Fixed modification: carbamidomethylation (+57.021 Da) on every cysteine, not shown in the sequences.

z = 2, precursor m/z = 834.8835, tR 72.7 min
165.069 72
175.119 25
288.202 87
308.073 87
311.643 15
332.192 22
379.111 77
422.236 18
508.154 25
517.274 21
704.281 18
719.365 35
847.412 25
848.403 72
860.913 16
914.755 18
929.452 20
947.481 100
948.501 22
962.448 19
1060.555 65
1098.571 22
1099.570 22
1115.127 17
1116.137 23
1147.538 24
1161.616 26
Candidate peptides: {"M[Oxidation]CAETIVETTNAGQK": "99%"}
PTMs: oxidation on M1
Monoisotopic mass: 1667.7495 Da
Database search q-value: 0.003
Observed mass: 1667.752 Da
Stretches of unproven order: M1-C2, N11-A12, G13-K15
Assigned peaks: 947.481 y9, 308.073 b2, 379.111 b3, 848.403 y8, 1060.555 y10, 719.365 y7, 1161.616 y11, 508.154 b4, 332.192 y3, 517.274 y5, 704.281 b6-H2O

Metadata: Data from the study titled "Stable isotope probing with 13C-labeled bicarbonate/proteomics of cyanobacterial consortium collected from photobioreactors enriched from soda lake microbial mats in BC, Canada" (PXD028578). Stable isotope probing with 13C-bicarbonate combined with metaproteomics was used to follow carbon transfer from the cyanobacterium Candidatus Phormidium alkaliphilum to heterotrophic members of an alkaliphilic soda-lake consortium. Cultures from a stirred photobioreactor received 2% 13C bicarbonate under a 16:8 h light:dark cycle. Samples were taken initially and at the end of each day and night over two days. Conditions of this sample: organism: cyanobacterial consortium (Candidatus Phormidium alkaliphilum with heterotrophic bacteria); material: cell pellet; treatment: 13C-bicarbonate (2% 13C); setting: stirred photobioreactor, 16:8 h light:dark. Protease: trypsin. The instrument was Q Exactive, and the fragmentation method was HCD.